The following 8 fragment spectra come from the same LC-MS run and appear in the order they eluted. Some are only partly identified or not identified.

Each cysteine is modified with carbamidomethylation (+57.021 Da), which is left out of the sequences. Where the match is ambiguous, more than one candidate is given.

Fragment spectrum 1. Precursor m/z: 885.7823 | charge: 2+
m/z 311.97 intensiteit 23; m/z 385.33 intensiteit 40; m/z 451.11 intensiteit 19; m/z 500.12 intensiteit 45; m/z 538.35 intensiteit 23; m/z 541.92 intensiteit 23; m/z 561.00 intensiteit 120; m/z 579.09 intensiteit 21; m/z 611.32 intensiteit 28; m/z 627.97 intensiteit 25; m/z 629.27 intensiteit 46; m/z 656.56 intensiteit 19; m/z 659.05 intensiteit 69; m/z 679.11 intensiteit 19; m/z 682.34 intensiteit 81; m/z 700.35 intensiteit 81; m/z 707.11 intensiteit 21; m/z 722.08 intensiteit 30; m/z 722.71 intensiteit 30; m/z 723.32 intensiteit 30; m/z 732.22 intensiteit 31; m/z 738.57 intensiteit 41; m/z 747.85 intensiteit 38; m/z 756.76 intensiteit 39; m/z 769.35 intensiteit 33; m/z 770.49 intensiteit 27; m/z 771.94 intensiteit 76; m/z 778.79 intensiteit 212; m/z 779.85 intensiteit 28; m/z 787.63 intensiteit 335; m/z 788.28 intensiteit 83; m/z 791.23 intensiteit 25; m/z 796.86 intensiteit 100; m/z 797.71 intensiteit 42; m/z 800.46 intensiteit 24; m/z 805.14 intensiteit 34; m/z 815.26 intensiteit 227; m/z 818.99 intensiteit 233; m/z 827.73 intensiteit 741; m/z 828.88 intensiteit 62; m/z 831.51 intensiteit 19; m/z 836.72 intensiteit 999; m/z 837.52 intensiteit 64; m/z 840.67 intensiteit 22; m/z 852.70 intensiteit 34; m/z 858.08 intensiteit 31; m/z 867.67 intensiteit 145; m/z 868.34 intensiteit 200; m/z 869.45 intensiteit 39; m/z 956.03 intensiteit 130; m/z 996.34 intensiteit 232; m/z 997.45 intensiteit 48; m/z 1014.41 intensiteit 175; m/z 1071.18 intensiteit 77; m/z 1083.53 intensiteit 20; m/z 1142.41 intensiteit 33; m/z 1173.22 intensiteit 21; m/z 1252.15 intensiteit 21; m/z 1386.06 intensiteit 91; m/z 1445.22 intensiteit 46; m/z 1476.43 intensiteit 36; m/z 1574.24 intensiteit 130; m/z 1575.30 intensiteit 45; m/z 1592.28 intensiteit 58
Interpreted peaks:
| m/z | ion |
|---|---|
| 385.33 | b3+ |
| 500.12 | b4+ |
| 611.32 | b5-H2O+ |
| 629.27 | b5+ |
| 659.05 | y5-H3PO4+ |
| 682.34 | b6-H2O+ |
| 700.35 | b6+ |
| 722.71 | y12-H3PO4++ |
| 747.85 | b13-H3PO4++ |
| 787.63 | b13-H2O++ |
| 796.86 | b13++ |
| 815.26 | b7+ |
| 836.72 | parent-H3PO4++ |
| 858.08 | y7-H3PO4+ |
| 868.34 | b8-H2O+ |
| 869.45 | b8-H2O+ isotope |
| 956.03 | y7+ |
| 996.34 | b9-H2O+ |
| 1014.41 | b9+ |
| 1071.18 | y8+ |
| 1083.53 | b10-H3PO4+ |
| 1173.22 | y10-H3PO4+ |
| 1386.06 | y11+ |
| 1574.24 | b13-H2O+ |
| 1592.28 | b13+ |
ID: EVRDEADAQS[Phospho]S[Phospho]DEC
Confidence in the match: confident
PTMs: phosphorylation on S10 and phosphorylation on S11; Molecular formula: C60H97N19O37P2S; Neutral mass: 1769.550 Da

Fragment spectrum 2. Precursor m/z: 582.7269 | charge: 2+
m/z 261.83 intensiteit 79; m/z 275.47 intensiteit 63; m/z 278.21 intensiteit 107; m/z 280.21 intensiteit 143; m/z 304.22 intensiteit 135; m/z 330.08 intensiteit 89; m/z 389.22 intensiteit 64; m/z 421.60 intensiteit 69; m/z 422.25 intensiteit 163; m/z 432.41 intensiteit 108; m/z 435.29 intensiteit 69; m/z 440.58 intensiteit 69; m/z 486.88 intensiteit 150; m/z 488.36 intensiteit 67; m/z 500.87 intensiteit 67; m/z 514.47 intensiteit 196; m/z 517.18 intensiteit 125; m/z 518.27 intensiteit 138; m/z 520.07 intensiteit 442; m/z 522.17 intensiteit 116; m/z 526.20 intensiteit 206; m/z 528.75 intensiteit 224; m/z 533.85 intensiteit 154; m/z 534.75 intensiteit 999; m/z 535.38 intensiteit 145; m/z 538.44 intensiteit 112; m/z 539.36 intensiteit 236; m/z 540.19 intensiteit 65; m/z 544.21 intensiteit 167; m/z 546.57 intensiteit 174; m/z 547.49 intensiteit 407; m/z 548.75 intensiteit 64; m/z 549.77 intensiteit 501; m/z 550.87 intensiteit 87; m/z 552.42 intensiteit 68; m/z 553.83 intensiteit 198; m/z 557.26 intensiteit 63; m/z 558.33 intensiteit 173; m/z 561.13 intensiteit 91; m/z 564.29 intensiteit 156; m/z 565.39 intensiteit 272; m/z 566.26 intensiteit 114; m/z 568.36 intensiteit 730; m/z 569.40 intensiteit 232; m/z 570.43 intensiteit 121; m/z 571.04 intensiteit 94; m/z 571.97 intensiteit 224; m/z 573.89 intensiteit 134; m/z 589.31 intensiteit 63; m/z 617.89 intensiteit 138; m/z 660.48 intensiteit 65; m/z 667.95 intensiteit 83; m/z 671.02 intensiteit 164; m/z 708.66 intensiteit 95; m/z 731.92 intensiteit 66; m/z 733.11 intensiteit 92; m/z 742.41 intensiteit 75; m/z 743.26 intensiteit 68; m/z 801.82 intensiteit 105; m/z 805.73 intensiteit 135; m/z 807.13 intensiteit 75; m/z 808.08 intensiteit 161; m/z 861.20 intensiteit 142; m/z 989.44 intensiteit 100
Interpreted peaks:
| m/z | ion |
|---|---|
| 304.22 | y2+ |
| 330.08 | a3+ |
| 526.20 | y9++ |
| 547.49 | y5+ |
| 573.89 | parent-H2O++ |
| 733.11 | b6+ |
| 807.13 | y7+ |
| 861.20 | b8+ |
ID: [Acetyl]-ADEEMDGAER
Confidence in the match: confident
PTMs: acetylation on the N-terminus; Molecular formula: C44H69N13O22S; Neutral mass: 1163.439 Da

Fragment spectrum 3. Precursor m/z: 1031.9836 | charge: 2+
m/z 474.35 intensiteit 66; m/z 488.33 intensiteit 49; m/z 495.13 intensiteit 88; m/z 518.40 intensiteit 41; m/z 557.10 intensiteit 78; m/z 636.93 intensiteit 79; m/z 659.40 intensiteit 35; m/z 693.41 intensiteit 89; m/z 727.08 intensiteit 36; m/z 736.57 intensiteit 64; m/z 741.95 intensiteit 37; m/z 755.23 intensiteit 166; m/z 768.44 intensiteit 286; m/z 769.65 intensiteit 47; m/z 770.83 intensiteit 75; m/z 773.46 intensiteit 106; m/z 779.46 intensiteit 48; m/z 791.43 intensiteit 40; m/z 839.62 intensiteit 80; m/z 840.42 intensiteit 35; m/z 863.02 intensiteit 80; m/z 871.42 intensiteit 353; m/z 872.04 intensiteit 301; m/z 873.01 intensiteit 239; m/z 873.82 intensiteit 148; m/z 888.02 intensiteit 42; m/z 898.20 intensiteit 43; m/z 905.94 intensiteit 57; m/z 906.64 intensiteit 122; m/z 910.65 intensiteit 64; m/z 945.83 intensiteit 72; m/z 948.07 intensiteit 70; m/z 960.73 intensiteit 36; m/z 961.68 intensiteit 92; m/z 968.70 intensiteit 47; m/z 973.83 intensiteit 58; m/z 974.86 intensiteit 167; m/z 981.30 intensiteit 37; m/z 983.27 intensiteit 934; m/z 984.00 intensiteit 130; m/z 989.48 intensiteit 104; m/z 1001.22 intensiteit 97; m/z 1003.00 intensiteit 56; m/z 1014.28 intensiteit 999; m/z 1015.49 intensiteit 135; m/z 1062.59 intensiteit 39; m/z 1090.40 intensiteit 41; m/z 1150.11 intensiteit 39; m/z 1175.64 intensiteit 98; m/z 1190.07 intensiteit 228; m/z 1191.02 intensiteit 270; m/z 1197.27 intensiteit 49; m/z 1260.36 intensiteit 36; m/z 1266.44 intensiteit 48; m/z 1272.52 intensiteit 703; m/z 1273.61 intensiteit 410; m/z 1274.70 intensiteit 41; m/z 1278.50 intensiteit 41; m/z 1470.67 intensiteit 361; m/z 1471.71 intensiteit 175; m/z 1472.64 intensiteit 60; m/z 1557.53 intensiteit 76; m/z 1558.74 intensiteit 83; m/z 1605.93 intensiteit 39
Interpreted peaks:
| m/z | ion |
|---|---|
| 495.13 | b6-H3PO4+ |
| 636.93 | y13++ |
| 693.41 | b8-H3PO4+ |
| 768.44 | y7+ |
| 773.46 | b8-H2O+ |
| 779.46 | y16++ |
| 791.43 | b8+ |
| 839.62 | y8+ |
| 840.42 | y8+ isotope |
| 871.42 | y18++ |
| 905.94 | y19-H3PO4++ |
| 910.65 | y9+ |
| 983.27 | parent-H3PO4++ |
| 1175.64 | y12+ |
| 1272.52 | y13+ |
| 1273.61 | y13+ isotope |
| 1470.67 | y15+ |
| 1471.71 | y15+ isotope |
ID: GPS[Phospho]PSSPTPPPAAAPAEQAPR
Confidence in the match: probable
PTMs: phosphorylation on S3; Molecular formula: C86H136N25O32P; Neutral mass: 2061.953 Da

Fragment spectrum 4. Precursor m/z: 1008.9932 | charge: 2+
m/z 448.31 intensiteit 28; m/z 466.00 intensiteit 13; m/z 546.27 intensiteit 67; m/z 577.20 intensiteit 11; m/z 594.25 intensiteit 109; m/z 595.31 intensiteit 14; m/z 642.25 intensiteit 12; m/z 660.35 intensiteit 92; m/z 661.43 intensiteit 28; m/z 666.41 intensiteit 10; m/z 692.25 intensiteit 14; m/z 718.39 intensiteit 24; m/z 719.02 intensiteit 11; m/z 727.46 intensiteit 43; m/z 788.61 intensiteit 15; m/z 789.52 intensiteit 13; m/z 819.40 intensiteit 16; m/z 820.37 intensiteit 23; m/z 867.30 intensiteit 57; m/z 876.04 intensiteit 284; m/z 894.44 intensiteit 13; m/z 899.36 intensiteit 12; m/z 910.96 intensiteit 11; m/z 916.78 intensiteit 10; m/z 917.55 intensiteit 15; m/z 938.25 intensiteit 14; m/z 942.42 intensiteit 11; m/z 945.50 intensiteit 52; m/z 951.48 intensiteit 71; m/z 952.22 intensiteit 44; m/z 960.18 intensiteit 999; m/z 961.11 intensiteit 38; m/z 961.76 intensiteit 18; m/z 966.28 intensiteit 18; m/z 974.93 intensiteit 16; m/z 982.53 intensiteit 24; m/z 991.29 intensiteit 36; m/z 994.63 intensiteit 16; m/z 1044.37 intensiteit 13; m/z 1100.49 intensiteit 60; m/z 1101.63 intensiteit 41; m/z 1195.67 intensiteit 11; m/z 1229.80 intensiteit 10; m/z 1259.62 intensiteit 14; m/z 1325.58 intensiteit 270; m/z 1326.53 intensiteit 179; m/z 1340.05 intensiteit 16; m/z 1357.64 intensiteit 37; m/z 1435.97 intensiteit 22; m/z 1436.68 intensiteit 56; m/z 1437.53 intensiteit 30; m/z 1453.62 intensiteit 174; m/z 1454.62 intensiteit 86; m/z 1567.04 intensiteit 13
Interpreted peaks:
| m/z | ion |
|---|---|
| 594.25 | b6-H3PO4+ |
| 595.31 | b6-H3PO4+ isotope |
| 660.35 | y6+ |
| 661.43 | y6+ isotope |
| 718.39 | y13-H2O++ |
| 727.46 | y13++ |
| 819.40 | b8-H3PO4+ |
| 876.04 | y16++ |
| 960.18 | parent-H3PO4++ |
| 1100.49 | y10+ |
| 1101.63 | y10+ isotope |
| 1259.62 | b12-H3PO4+ |
| 1325.58 | y12+ |
| 1326.53 | y12+ isotope |
| 1357.64 | b12+ |
| 1453.62 | y13+ |
| 1454.62 | b13+ |
ID: VS[Phospho]PSIQPQPQSQPTSLSR
Confidence in the match: confident
PTMs: phosphorylation on S2; Molecular formula: C82H138N25O32P; Neutral mass: 2015.972 Da

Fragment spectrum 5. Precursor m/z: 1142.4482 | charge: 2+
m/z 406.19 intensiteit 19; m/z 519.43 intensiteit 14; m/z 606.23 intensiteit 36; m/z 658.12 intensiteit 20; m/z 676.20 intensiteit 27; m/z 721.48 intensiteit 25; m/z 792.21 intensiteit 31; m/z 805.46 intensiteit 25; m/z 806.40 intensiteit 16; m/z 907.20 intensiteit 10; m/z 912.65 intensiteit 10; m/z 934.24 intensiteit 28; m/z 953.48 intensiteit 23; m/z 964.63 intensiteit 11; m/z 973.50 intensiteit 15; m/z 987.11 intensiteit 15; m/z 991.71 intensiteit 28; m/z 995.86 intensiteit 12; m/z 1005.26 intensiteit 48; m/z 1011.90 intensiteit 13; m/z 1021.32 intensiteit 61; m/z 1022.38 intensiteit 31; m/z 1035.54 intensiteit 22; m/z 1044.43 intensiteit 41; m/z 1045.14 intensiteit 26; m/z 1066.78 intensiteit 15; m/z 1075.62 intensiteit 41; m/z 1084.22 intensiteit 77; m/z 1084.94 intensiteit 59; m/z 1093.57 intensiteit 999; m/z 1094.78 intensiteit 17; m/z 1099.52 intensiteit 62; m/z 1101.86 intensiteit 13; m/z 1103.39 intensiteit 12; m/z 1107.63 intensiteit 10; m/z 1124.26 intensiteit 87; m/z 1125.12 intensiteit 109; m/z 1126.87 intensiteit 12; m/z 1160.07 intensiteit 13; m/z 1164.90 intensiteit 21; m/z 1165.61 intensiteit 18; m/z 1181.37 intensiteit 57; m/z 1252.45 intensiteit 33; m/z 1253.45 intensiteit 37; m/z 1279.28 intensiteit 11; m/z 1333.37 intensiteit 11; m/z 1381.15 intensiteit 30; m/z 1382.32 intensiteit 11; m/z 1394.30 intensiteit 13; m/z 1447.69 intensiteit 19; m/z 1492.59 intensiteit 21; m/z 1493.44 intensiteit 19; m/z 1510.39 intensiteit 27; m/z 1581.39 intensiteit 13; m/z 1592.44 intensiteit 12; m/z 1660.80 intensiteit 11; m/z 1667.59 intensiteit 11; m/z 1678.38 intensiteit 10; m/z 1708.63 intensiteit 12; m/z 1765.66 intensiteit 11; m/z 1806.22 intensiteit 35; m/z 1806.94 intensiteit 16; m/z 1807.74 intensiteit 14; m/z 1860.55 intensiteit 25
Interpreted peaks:
| m/z | ion |
|---|---|
| 606.23 | y6+ |
| 676.20 | b7-H3PO4+ |
| 792.21 | y8+ |
| 934.24 | b9-H3PO4+ |
| 953.48 | y18++ |
| 1005.26 | b10-H3PO4+ |
| 1021.32 | y11+ |
| 1022.38 | y11+ isotope |
| 1093.57 | parent-H3PO4++ |
| 1181.37 | y12+ |
| 1252.45 | y13+ |
| 1279.28 | b13-H3PO4+ |
| 1394.30 | b14-H3PO4+ |
| 1510.39 | y15+ |
| 1667.59 | b17-H3PO4+ |
| 1708.63 | y17-H3PO4+ |
| 1860.55 | b18-H2O+ |
ID: GFSSVS[Phospho]EEEACGGDADSLSTAK
Confidence in the match: likely
Other possibilities: GFS[Phospho]SVSEEEACGGDADSLSTAK, unlikely; GFSS[Phospho]VSEEEACGGDADSLSTAK, unlikely
The doubt is over which residue is modified.
Neutral mass: 2282.882 Da

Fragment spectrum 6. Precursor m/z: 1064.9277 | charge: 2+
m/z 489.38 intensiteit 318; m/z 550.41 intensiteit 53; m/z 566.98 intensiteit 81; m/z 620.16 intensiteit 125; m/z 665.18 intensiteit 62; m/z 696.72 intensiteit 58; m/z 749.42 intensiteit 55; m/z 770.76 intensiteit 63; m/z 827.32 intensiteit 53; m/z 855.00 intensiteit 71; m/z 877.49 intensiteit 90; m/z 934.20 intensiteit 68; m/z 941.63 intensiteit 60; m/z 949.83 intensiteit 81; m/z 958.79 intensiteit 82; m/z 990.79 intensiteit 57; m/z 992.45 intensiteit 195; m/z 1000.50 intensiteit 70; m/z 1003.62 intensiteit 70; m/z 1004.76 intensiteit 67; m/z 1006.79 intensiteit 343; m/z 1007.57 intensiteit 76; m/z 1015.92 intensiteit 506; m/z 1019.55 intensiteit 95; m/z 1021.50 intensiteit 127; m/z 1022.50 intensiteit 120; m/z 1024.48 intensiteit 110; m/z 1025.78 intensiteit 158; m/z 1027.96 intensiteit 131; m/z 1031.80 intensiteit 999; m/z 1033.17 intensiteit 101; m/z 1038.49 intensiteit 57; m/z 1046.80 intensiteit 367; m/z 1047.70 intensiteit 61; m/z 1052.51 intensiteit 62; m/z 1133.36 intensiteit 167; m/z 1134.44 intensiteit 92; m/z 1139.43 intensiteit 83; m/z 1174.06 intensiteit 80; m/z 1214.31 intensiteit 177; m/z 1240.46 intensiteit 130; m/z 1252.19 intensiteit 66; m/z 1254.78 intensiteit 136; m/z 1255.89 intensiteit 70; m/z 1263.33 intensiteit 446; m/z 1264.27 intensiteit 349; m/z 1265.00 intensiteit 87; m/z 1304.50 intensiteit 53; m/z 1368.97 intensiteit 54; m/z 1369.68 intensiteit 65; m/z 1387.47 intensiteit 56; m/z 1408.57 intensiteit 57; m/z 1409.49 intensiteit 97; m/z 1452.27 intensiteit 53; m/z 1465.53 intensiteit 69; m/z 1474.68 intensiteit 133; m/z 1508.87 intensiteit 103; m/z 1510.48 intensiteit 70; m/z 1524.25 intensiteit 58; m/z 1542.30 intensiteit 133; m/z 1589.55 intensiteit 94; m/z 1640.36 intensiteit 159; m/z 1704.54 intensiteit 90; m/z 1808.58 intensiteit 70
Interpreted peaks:
| m/z | ion |
|---|---|
| 489.38 | y5+ |
| 620.16 | y6+ |
| 749.42 | y7+ |
| 877.49 | y8+ |
| 1015.92 | parent-H3PO4++ |
| 1024.48 | y9+ |
| 1139.43 | y10+ |
| 1240.46 | y11+ |
| 1369.68 | y12-H2O+ |
| 1387.47 | y12+ |
| 1474.68 | y13+ |
| 1589.55 | y14+ |
| 1640.36 | b14+ |
| 1704.54 | y15+ |
| 1808.58 | b16+ |
ID: S[Phospho]GSIDDSFTDFQEMPASSK
Confidence in the match: possible
Other possibilities: SGS[Phospho]IDDSFTDFQEMPASSK, possible
The doubt is over which residue is modified.
Neutral mass: 2127.841 Da

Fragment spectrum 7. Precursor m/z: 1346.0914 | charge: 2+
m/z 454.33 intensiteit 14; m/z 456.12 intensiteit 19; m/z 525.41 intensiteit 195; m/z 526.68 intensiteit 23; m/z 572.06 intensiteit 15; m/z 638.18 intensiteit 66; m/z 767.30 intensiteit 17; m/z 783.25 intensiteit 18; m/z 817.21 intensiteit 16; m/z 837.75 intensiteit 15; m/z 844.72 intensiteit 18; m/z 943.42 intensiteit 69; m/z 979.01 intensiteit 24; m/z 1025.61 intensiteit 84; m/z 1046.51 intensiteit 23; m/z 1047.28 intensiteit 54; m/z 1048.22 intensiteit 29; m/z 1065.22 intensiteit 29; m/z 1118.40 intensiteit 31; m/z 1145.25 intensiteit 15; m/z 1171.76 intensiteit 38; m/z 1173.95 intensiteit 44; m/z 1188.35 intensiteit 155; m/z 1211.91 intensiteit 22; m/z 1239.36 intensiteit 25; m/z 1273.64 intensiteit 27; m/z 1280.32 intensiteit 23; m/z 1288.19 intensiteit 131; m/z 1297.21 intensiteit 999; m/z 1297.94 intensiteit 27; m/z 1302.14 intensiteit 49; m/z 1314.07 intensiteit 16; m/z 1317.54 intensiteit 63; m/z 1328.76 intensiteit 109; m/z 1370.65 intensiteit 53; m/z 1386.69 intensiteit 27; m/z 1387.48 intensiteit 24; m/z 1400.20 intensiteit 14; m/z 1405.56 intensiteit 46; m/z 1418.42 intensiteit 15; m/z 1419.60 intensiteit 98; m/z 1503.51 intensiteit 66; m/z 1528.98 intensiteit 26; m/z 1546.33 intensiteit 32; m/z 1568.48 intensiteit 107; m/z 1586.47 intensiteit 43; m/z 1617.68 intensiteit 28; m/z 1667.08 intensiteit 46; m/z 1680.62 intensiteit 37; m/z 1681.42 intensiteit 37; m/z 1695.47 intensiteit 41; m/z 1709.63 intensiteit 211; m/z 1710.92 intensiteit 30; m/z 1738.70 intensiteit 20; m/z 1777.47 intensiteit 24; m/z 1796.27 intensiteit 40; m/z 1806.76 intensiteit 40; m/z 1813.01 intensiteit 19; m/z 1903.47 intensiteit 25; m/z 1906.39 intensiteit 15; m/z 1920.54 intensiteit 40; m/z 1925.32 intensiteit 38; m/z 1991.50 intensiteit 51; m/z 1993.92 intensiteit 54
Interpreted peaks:
| m/z | ion |
|---|---|
| 456.12 | b5+ |
| 525.41 | y5+ |
| 638.18 | y6+ |
| 767.30 | y7+ |
| 1025.61 | y9+ |
| 1047.28 | b10-H3PO4+ |
| 1048.22 | b10-H3PO4+ isotope |
| 1118.40 | y18++ |
| 1145.25 | b10+ |
| 1188.35 | y10+ |
| 1211.91 | y21-H3PO4++ |
| 1297.21 | parent-H3PO4++ |
| 1317.54 | y11+ |
| 1405.56 | b13-H3PO4+ |
| 1503.51 | b13+ |
| 1568.48 | b14-H3PO4+ |
| 1709.63 | y14+ |
| 1777.47 | b15-H2O+ |
| 1806.76 | y15-H2O+ |
ID: VAAVDDES[Phospho]DYQTEYEEELPAIPK
Confidence in the match: probable
PTMs: phosphorylation on S8; Molecular formula: C114H172N25O48P; Neutral mass: 2690.168 Da

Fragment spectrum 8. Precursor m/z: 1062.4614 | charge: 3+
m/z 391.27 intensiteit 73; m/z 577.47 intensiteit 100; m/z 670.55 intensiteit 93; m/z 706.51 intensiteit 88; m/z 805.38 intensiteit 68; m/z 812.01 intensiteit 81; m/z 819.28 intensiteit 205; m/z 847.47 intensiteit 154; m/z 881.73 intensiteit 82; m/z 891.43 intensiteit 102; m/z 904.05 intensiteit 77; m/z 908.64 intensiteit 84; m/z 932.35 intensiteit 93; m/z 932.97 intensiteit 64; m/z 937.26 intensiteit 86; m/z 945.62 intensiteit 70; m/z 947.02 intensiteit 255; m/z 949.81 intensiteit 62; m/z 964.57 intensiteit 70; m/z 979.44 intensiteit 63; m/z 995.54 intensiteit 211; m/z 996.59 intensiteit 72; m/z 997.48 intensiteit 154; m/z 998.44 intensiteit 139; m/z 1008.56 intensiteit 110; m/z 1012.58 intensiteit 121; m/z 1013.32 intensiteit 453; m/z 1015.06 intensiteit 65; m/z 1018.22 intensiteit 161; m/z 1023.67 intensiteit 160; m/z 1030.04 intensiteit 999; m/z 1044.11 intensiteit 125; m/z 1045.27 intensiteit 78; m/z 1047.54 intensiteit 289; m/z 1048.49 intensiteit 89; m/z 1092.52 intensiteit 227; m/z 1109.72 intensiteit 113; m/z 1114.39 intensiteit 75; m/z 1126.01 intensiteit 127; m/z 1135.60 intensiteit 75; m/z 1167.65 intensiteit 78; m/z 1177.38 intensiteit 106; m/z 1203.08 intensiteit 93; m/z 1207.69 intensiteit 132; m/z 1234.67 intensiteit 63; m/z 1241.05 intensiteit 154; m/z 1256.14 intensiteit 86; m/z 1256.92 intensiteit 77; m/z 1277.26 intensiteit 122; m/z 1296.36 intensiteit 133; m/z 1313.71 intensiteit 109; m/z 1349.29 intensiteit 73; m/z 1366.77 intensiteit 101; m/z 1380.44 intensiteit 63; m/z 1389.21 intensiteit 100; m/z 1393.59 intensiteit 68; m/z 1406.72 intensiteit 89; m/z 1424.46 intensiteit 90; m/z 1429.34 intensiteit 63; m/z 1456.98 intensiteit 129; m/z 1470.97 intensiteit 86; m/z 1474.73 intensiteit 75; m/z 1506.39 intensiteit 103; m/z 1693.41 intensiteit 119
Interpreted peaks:
| m/z | ion |
|---|---|
| 391.27 | y3+ |
| 819.28 | y7+ |
| 881.73 | b16-H2O++ |
| 932.35 | y8+ |
| 1030.04 | parent-H3PO4+++ |
| 1047.54 | b19++ |
| 1092.52 | y9+ |
| 1167.65 | y21-H3PO4++ |
| 1256.14 | b23-H3PO4++ |
| 1349.29 | b25-H3PO4++ |
| 1389.21 | b25-H2O++ |
| 1456.98 | b27-H3PO4++ |
| 1470.97 | y25++ |
| 1474.73 | y13-H3PO4+ |
| 1506.39 | b27++ |
ID: ASSDLS[Phospho]IASSEEDKLS[Phospho]QNACILESVSER
Confidence in the match: unlikely
Other possibilities: ASSDLSIASS[Phospho]EEDKLS[Phospho]QNACILESVSER, unlikely; ASSDLS[Phospho]IAS[Phospho]SEEDKLSQNACILESVSER, unlikely; ASS[Phospho]DLSIASSEEDKLS[Phospho]QNACILESVSER, unlikely
The doubt is over which residue is modified.
Neutral mass: 3184.362 Da

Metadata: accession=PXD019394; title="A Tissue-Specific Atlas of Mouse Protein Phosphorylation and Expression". The biological material was derived from Mus musculus. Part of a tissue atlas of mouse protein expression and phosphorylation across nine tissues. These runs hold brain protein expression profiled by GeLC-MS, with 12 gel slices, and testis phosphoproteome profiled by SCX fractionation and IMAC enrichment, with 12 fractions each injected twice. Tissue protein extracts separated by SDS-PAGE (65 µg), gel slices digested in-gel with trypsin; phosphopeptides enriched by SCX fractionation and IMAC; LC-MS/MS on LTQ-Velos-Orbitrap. Protein digestion was performed with trypsin. Peptides were fragmented with CID. Fragment tolerance: 0.5 m/z.